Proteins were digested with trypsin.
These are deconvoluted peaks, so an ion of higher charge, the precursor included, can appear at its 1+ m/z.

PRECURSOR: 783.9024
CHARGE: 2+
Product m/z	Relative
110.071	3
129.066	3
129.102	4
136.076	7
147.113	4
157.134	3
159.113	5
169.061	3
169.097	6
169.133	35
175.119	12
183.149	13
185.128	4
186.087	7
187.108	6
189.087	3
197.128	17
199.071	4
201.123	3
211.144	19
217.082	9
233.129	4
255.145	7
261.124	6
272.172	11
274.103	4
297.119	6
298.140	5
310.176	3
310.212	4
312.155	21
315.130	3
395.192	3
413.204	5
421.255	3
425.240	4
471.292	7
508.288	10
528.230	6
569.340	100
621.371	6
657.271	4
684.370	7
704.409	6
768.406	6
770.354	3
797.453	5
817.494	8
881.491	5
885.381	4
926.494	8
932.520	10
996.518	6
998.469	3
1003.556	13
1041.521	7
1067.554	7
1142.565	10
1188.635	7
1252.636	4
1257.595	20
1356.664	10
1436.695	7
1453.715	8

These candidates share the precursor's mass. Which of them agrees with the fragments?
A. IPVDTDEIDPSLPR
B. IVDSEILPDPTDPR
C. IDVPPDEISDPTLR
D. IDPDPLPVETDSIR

Candidate A: IPVDTDEIDPSLPR. Counting the matched b and y ions gives 16 for A, 3 for B, 4 for C and 2 for D.

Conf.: confident, 99%
Peak annotations:
ion	m/z
y1	175.119
y2	272.172
y5	569.340
y6	684.370
y7	797.453
y8	926.494
y9	1041.521
y10	1142.565
y11	1257.595
y12	1356.664
y13	1453.715
b2	211.144
b3	310.212
b4	425.240
b7	770.354
b9	998.469
y2-17	255.145
y13-17	1436.695
a2	183.149
int(PV-28)	169.133
int(DT-28)	189.087
int(PV)	197.128
int(DT-18)	199.071
int(SL)	201.123
int(DT)	217.082
int(PVD)	312.155
int(PVDT)	413.204
int(PVDTD)	528.230
int(PVDTDE)	657.271